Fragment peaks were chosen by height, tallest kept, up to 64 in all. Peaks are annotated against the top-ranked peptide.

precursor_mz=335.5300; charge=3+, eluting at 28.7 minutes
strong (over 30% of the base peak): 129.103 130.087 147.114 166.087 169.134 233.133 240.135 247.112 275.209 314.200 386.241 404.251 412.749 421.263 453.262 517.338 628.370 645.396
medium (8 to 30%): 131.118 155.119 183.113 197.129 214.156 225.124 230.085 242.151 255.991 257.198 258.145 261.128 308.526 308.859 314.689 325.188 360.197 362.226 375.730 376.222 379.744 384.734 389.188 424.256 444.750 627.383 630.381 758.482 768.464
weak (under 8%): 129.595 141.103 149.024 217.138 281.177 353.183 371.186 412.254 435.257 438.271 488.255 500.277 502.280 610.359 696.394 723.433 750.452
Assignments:
129.103  y1-H2O
517.338  y4
314.200  y5-H2O++
421.263  y7-CH4SO++
275.209  y2
233.133  int(M[+15.9949]L-CO)
247.112  b2
147.114  y1
645.396  y5
628.370  y5-NH3
453.262  y7++
240.135  int(EK-H2O)
386.241  y3-H2O
130.087  y1-NH3
404.251  y3
379.744  y6++
242.151  int(LQ)
389.188  int(M[+15.9949]LQ)
627.383  y5-H2O
360.197  b3
261.128  int(M[+15.9949]L)
314.689  y5-NH3++
758.482  y6
257.198  y2-H2O
258.145  int(EK)
424.256  b4-CH4SO
214.156  int(LQ-CO)
183.113  b2-CH4SO
444.750  y7-NH3++
129.595  y2-NH3++
488.255  b4
Shortlist:
  VM[+15.9949]LQLEKK [90%]
Modifications: oxidation on M2
Calculated monoisotopic mass: 1003.5736 Da
Precursor mass error: -5.4 ppm
Matched intensity: 69%
Bond coverage: 7 of 7
Protein match: Inositol polyphosphate-5-phosphatase A (INPP5A, Q14642)
Protein positions: 277-284
Taxon: Homo sapiens
Measured neutral mass: 1003.568 Da
Residues the ladder does not order: none

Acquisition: Taxon: Homo sapiens. The sample was digested using trypsin. Method used for fragmentation: HCD.